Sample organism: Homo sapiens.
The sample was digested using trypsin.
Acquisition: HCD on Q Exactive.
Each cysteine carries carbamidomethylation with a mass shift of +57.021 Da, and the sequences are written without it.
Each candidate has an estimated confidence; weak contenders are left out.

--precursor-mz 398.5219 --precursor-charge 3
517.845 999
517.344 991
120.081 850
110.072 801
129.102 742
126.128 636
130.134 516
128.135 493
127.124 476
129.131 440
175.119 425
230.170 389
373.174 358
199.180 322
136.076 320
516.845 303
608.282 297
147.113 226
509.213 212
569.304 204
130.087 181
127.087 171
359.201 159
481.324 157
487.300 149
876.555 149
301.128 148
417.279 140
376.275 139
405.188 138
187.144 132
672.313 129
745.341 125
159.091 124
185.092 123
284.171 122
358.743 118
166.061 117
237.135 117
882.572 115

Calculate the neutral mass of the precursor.
(m/z − 1.00728) × 3 = 1192.544 Da.

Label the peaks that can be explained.
| m/z | ion |
|---|---|
| 110.072 | Imm-H |
| 175.119 | y1 |
| 373.174 | y6++ |
| 136.076 | Imm-Y |
| 608.282 | y5 |
| 509.213 | y4 |
| 745.341 | y6 |
| 159.091 | Imm-W |

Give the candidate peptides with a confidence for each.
{"VWYHVCSSR": "99%"}

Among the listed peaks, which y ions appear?
y1, y4, y5 and y6.

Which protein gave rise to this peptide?
ATP-dependent RNA helicase DDX1 (DDX1, Q92499), residues 626 to 634.

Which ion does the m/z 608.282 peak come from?
m/z 608.282 represents y5, namely the last 5 residues (VCSSR), charge 1+.